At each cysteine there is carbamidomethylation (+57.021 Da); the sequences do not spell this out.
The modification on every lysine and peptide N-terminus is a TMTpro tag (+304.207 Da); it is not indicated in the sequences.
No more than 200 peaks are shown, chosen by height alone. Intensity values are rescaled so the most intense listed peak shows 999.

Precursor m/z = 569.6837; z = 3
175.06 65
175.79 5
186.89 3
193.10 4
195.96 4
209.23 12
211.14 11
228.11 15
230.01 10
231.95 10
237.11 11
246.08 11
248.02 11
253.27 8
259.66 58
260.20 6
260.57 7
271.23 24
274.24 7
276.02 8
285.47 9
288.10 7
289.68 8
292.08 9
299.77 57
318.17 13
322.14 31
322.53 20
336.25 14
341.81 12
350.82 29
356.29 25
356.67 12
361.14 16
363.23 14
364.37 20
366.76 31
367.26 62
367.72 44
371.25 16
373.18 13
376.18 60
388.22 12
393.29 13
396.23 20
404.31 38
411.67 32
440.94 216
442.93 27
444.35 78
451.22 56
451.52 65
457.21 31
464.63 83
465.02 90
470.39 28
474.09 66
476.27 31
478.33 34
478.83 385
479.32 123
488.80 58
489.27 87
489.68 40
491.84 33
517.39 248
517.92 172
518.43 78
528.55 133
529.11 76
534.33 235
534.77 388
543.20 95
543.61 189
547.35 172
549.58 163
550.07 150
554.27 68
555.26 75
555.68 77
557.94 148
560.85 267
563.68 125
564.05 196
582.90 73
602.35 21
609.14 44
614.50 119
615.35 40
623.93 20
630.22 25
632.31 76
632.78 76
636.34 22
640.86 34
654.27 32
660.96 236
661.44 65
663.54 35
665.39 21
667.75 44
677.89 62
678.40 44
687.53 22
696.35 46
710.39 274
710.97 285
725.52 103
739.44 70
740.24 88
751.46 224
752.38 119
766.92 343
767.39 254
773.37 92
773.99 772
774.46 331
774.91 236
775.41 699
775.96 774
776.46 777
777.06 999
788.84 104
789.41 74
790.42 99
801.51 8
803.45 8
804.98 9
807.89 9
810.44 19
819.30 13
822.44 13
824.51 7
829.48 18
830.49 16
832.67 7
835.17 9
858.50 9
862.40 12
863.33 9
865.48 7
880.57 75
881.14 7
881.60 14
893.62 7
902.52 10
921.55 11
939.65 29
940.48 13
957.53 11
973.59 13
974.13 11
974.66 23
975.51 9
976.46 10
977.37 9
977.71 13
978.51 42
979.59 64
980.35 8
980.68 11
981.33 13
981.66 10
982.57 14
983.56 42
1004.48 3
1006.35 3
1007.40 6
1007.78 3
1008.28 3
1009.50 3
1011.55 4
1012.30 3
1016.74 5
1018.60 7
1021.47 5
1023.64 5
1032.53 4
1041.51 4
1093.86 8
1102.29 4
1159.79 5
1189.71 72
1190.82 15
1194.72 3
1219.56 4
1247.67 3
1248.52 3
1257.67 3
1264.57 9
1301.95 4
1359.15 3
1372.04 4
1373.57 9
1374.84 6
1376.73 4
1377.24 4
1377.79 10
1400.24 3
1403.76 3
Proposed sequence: GRPLVEHAVGVLR (0.99)
Precursor error: +1.0 ppm
Explained intensity: 20%
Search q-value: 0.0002
From protein: CTP:molybdopterin cytidylyltransferase (KY5_6604c, A0A291QJ78)
Position in protein: 63-75
Precursor neutral mass: 1706.029 Da
Ion assignments:
175.06 → y1
271.23 → y2-NH3
376.18 → y7++
440.94 → y8++
444.35 → y4
478.83 → b6++
543.61 → y5
564.05 → prec-H2O+++
582.90 → b8++
614.50 → y6
660.96 → b10++
710.39 → b11++ or b4-H2O
751.46 → y7
752.38 → y7 isotope
766.92 → b12++
880.57 → y8
979.59 → y9
1189.71 → y11
1190.82 → y11 isotope

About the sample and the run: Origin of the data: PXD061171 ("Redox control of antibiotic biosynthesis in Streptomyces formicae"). The sample comes from Streptomyces formicae. Sample details: material: whole-cell biomass; medium: SFM agar; time: 5 days growth. Peptides were generated by digestion with trypsin. Instrument = Orbitrap Eclipse; fragmentation = CID. Low-resolution MS/MS; allow 0.5 m/z on fragment masses.